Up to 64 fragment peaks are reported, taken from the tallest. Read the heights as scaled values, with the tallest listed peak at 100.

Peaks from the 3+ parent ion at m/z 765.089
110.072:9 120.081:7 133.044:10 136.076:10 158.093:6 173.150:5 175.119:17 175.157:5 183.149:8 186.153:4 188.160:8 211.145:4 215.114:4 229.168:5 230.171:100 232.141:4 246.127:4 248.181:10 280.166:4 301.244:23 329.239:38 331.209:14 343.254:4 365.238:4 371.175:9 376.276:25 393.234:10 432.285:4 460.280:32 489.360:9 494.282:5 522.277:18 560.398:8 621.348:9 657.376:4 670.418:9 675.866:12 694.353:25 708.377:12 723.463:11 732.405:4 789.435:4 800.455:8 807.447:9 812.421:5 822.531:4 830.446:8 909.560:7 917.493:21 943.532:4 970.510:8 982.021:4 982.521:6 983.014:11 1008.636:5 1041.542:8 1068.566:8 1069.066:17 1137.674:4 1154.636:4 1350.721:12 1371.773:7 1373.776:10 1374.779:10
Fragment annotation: y1 175.119, y2 232.141, y3 331.209, y6 694.353, y10 1350.721, y10^2 675.866, y11^2 732.405, y12^2 812.421, y15^2 983.014, b1 329.239, b2 460.280, b4 670.418, b5 830.446, b6 943.532, b10^2 800.455, b13^2 982.021, y1-17 158.093, y2-17 215.114, a1 301.244, a2 432.285, int(PIC[+57.0215]) 371.175, int(PSK[+229.1629]D) 657.376, immonium C(cam) 133.044, immonium Y 136.076, intact tag 230.171, b13^2+i 982.521
Candidate: [+229.1629]-VMPIC[+57.0215]LPSK[+229.1629]DYAEVGR (almost certain, 99%)
Elemental formula: C96[13C]8H171N23[15N]2O28S2; Theoretical neutral mass: 2292.2376 Da; Cleavages seen: 9 of 15; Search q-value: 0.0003; Neutral mass: 2292.245 Da; Order not fixed by the main ion series: P3-I4, P7-D10, Y11-E13

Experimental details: The sample originates from Felis catus. Experimental condition: material: serum. Digest: trypsin. Instrument used: Q Exactive.